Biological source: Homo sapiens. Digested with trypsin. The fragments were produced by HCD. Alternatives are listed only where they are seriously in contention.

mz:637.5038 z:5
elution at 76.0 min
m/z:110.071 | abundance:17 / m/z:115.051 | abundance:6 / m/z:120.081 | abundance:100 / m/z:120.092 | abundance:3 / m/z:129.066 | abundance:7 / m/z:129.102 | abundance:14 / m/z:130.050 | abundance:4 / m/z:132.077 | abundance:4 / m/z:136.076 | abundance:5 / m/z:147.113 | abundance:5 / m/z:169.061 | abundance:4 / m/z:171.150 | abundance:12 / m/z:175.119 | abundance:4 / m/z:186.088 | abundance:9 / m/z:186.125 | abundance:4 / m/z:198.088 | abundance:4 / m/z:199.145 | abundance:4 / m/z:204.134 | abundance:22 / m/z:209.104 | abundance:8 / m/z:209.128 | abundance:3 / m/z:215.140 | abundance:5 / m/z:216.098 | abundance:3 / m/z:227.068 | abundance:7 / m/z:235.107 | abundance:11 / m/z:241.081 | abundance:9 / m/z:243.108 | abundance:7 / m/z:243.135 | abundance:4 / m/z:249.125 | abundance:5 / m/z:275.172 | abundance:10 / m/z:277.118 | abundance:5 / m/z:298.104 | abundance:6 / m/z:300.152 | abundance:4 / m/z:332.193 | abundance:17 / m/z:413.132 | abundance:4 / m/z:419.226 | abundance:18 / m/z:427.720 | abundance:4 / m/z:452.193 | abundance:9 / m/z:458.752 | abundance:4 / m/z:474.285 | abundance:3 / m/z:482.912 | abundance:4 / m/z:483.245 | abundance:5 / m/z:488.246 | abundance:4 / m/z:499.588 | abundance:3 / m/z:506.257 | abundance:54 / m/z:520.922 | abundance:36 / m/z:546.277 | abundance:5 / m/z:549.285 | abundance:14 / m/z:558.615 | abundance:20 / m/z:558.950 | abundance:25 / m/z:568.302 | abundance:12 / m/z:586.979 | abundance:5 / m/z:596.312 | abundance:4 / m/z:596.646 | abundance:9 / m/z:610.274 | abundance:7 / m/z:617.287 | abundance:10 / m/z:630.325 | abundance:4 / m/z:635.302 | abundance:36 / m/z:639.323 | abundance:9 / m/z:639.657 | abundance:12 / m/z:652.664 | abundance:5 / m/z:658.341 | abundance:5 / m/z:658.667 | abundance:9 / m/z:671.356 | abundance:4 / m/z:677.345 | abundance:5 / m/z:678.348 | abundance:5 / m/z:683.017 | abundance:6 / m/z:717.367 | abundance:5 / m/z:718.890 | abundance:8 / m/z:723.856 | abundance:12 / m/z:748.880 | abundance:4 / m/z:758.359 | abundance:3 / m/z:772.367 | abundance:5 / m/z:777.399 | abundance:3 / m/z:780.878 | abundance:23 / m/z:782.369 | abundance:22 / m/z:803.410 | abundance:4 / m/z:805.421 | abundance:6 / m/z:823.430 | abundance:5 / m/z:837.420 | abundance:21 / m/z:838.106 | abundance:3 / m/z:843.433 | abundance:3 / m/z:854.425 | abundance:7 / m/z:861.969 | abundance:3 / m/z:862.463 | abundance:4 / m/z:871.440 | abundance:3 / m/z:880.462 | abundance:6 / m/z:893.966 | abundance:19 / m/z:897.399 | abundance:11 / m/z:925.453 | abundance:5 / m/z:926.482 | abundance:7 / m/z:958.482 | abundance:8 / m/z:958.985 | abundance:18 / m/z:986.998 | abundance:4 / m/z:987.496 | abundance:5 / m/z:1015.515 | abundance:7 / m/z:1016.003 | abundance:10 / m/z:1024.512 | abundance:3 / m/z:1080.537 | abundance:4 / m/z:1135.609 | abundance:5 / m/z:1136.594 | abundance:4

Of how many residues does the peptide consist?
Peptide length = 28 residues.

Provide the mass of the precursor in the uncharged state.
3182.483 Da, the result of (m/z minus 1.00728) times 5.

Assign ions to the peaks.
147.113 = y(1); 204.134 = y(2); 275.172 = y(3); 332.193 = y(4); 419.226 = y(5); 506.257 = y(6); 635.302 = y(7); 782.369 = y(8); 897.399 = y(9); 546.277 = b(4); 803.410 = b(6); 458.752 = b(7)^2+; 723.856 = b(11)^2+; 482.912 = b(11)^3+; 780.878 = b(12)^2+; 520.922 = b(12)^3+; 837.420 = b(13)^2+; 558.615 = b(13)^3+; 893.966 = b(14)^2+; 596.312 = b(14)^3+; 958.482 = b(15)^2+; 639.323 = b(15)^3+; 986.998 = b(16)^2+; 658.341 = b(16)^3+; 1015.515 = b(17)^2+; 677.345 = b(17)^3+; 129.102 = y(1)-18; 186.125 = y(2)-18; 488.246 = y(6)-18; 617.287 = y(7)-18; 772.367 = b(12)-17^2+; 115.051 = internal-GG; 129.066 = internal-GA; 186.088 = internal-GQ; 198.088 = internal-SGA-18; 215.140 = internal-LE-28; 216.098 = internal-SGA; 243.108 = internal-GGQ; 243.135 = internal-LE; 249.125 = internal-FE-28; 277.118 = internal-FE; 110.071 = imm H; 120.081 = imm F; 136.076 = imm Y; 483.245 = b(11)^3+ isotope; 558.950 = b(13)^3+ isotope; 596.646 = b(14)^3+ isotope; 639.657 = b(15)^3+ isotope; 958.985 = b(15)^2+ isotope; 987.496 = b(16)^2+ isotope

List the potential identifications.
#1 M[Oxidation]RLEKEIETYHNLLEGGQEDFESSGAGK, probability 0.99

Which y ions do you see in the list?
y1, y2, y3, y4, y5, y6, y7, y8 and y9.

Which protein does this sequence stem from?
Keratin, type I cytoskeletal 9 (KRT9, P35527), residues 445 to 472.

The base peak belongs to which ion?
For m/z 120.081, the assignment is imm F: the immonium ion of phenylalanine.

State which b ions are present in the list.
b4, b6, b7, b11, b12, b13, b14, b15, b16 and b17.